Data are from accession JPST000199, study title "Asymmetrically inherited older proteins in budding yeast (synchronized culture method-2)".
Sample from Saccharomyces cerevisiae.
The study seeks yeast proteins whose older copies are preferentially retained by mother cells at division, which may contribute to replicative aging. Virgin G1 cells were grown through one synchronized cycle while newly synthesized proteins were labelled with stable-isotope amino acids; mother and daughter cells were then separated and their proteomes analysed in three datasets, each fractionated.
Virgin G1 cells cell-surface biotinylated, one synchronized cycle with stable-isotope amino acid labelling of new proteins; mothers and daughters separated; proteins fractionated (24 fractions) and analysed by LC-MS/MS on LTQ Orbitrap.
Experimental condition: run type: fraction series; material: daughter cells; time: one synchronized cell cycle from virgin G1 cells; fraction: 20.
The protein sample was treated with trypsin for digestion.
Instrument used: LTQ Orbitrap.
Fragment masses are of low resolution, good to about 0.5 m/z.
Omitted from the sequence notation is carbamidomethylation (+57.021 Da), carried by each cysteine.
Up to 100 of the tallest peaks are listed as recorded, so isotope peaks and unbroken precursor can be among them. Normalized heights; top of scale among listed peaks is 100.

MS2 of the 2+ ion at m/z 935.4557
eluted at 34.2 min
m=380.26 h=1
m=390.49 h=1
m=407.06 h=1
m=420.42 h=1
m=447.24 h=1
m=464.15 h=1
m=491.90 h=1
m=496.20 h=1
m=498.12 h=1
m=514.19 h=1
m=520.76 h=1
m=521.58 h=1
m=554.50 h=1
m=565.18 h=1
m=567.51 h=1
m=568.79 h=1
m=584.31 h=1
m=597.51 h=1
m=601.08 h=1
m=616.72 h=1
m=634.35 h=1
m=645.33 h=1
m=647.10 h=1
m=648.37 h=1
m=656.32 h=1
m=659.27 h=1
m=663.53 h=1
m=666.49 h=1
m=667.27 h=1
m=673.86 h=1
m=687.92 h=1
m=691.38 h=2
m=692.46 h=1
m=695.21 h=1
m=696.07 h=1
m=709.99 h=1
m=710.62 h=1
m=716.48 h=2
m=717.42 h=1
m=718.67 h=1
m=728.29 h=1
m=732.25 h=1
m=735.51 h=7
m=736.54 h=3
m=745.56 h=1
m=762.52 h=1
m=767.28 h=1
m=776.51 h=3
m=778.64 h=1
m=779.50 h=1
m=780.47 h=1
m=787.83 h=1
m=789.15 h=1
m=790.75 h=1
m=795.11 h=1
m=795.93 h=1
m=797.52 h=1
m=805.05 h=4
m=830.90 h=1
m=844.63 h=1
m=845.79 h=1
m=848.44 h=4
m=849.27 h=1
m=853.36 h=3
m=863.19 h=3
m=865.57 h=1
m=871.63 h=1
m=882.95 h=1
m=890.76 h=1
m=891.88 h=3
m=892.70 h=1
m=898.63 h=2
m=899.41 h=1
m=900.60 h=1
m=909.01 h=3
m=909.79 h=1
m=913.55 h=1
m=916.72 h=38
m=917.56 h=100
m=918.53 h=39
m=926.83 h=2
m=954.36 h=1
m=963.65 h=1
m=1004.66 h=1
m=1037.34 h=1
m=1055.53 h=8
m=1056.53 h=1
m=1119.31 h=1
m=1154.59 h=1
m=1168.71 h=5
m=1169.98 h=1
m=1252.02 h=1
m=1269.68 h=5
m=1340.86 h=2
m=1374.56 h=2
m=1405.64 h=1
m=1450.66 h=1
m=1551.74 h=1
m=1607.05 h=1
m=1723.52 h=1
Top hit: SSSGPNATITTHGYSYVK (high)
Modified residues: none
Precursor error: +3.4 ppm
Bonds covered: 11 of 17
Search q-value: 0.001
Taxon: Saccharomyces cerevisiae
Neutral mass: 1868.897 Da
Peak labels: y14^2 776.51; y15^2 805.05; y16^2 848.44; y7 853.36; y17^2 891.88; b10 916.72; y9 1055.53; y9 13C 1056.53; y10 1168.71; y11 1269.68; y12 1340.86; b14 1374.56